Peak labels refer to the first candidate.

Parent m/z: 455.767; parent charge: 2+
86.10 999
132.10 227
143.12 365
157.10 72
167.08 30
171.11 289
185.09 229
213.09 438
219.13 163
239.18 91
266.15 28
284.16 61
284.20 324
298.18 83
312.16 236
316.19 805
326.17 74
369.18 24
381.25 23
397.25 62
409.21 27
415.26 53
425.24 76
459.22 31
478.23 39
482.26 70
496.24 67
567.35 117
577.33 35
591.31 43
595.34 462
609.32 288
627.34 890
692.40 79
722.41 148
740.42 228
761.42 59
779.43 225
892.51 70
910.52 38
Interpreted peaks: y1 +L at 132.10, y2 +S at 219.13, y3 +P at 316.19, y4 +V at 415.26, y6 +PD at 627.34, y7 +L at 740.42, b2 +GL at 171.11, b3 +L at 284.20, b4 +P at 381.25, b6 +DV at 595.34, b7 +P at 692.40, b8 +S at 779.43, y3-H2O at 298.18, y4-H2O at 397.25, y6-H2O at 609.32, y7-H2O at 722.41, b6-H2O at 577.33, b8-H2O at 761.42, a2 at 143.12, a6 at 567.35, prec at 910.52, internal PS-CO at 157.10, internal PS-H2O at 167.08, internal PS at 185.09, internal PD at 213.09, internal VPS-H2O at 266.15, internal VPS at 284.16, internal PDV at 312.16, internal LPD at 326.17, internal PDVP at 409.21, internal LPDV at 425.24, internal PDVPS at 496.24, L/I immonium at 86.10
Proposed sequence: GLLPDVPSL (prob. 0.99)
Modifications: none | Theoretical neutral mass: 909.5171 Da | Bonds covered: 7 of 8 | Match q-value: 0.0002 | From protein: Membrane-bound acylglycerophosphatidylinositol O-acyltransferase MBOAT7 (MBOAT7, Q96N66) | Species: Homo sapiens | Measured neutral mass: 909.519 Da | Residues the ladder does not order: G1-L2

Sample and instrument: Species sampled: Homo sapiens. Sample conditions: run type: fraction series; strain: SK-N-MC expressing HLA-A*02:01; material: cells; health: Ewing sarcoma; treatment: untreated; extract: HLA class I peptides (bb7.2 immunoprecipitation); fraction: 4. These peptides were analyzed without prior protease digestion. Spectra were acquired on Orbitrap Fusion.